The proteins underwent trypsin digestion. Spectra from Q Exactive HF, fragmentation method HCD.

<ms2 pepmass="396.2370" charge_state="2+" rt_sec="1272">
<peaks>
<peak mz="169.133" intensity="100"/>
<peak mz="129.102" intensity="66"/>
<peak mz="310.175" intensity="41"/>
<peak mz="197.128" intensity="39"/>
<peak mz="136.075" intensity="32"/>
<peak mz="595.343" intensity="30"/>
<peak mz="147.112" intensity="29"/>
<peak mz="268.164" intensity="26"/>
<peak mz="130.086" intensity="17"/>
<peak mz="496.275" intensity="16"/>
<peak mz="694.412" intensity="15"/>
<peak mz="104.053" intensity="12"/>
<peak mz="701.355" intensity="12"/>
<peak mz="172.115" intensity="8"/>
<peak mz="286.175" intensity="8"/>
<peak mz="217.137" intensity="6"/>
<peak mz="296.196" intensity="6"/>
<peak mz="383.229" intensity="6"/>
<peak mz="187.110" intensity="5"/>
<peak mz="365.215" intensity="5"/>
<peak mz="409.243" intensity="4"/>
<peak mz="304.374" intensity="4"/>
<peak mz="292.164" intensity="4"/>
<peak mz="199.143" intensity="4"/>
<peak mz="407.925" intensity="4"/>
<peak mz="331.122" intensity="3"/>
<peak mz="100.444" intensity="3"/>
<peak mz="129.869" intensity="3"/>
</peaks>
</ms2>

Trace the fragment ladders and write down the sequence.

At charge 2+, a precursor m/z of 396.2370 gives a neutral mass of 790.459 Da.

y series, reading in from the C-terminus, initial value water plus a proton (19.018):
y1 147.112: +128.094 = K
y2 310.175: +163.063 = Y
y3 409.243: +99.068 = V
y4 496.275: +87.032 = S
y5 595.343: +99.068 = V
y6 694.412: +99.069 = V
Whole peptide (MH+) minus the last y ion: 97.05 = P

b series (read from the N-terminus; start 1.007, a proton):
b2 197.128: +196.121 = a gap consistent with P + V
b3 296.196: +99.068 = V
b4 383.229: +87.033 = S
Going from the last b ion to the whole peptide (MH+ minus water): 390.23 = an unassigned stretch

The spectrum is assigned to PVVSVYK, calculated mass 790.459 Da.

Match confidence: almost certain
Interpreted peaks:
y1 147.112
y2 310.175
y3 409.243
y4 496.275
y5 595.343
y6 694.412
b2 197.128
b3 296.196
b4 383.229
y1-18 129.102
y1-17 130.086
y2-18 292.164
b4-18 365.215
a2 169.133
internal VV 199.143
internal VVS-18 268.164
internal VVS 286.175
Imm-Y 136.075